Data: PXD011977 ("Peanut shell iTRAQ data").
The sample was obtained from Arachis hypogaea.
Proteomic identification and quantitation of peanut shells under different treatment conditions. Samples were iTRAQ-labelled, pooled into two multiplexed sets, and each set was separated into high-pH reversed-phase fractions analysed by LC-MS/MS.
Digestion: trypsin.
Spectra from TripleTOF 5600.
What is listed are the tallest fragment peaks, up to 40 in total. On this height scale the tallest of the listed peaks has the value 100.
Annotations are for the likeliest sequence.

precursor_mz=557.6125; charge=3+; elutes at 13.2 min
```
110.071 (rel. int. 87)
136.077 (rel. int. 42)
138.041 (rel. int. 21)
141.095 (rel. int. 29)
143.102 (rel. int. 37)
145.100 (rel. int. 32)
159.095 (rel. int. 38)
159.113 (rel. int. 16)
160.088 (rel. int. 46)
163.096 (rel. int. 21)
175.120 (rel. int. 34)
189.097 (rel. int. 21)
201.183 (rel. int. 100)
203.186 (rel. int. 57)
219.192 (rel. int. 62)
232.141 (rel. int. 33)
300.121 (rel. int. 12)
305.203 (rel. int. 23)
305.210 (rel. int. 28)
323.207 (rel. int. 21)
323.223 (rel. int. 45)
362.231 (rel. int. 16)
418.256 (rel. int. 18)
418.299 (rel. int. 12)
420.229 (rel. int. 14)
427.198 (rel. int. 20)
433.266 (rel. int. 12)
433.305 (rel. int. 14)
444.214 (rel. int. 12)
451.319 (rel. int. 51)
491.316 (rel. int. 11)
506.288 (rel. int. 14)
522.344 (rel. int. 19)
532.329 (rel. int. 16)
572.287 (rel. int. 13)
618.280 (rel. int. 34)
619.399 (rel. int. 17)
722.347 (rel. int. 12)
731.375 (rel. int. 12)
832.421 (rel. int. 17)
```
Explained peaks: 175.120 -> y1 +R, 232.141 -> y2 +G, 444.214 -> y4 +PD, 618.280 -> y6 +SS, 731.375 -> y7 +L, 832.421 -> y8 +T, 506.288 -> b3 +[iTRAQ8plex]-SGG, 427.198 -> y4-NH3, 722.347 -> b5-H2O
Suggested sequence: [iTRAQ8plex]-SGGM[Oxidation]SVTLSSPDGR [0.99]
Modified residues: an iTRAQ 8-plex tag on the N-terminus and oxidation on M4
Formula: C60[13C]7H115N20[15N]O26S
Mass error: -5.5 ppm
Share of listed intensity explained: 17%
Bonds covered: 7 of 13
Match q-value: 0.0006
Residues the ladder does not order: S1-G3, M4-V6, P11-D12